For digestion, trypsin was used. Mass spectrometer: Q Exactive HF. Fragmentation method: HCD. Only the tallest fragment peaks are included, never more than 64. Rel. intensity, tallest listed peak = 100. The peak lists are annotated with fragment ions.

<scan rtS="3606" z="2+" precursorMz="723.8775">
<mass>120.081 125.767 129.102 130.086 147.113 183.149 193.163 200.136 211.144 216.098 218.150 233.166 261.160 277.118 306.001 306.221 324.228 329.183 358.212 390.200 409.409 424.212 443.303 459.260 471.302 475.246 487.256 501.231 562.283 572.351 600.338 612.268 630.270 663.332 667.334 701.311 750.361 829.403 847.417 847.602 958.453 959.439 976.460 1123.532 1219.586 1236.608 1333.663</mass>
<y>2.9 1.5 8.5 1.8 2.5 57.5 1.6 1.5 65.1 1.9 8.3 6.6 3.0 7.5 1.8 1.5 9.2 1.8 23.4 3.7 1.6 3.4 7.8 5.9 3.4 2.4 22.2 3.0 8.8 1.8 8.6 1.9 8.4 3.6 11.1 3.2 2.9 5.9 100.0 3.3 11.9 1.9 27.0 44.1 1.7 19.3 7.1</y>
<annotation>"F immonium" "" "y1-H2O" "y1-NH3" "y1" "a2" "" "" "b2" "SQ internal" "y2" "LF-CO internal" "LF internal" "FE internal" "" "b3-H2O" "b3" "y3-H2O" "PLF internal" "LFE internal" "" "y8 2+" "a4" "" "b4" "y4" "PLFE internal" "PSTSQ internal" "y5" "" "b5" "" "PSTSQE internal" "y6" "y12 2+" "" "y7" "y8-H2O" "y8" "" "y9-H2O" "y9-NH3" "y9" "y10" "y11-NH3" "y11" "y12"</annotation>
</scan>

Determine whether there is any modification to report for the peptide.
No reportable modification.

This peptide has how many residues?
Its length is 13 residues.

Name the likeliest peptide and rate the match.
IPLFEPSTSQEAK [confident, 99%]

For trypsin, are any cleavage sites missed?
Missed cleavages: none.

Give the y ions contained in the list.
y1, y2, y4, y5, y6, y7, y8, y9, y10, y11 and y12.

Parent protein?
Indolepyruvate oxidoreductase subunit IorA (iorA, Q181W5), residues 126 to 138.

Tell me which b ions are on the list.
b2, b3, b4 and b5.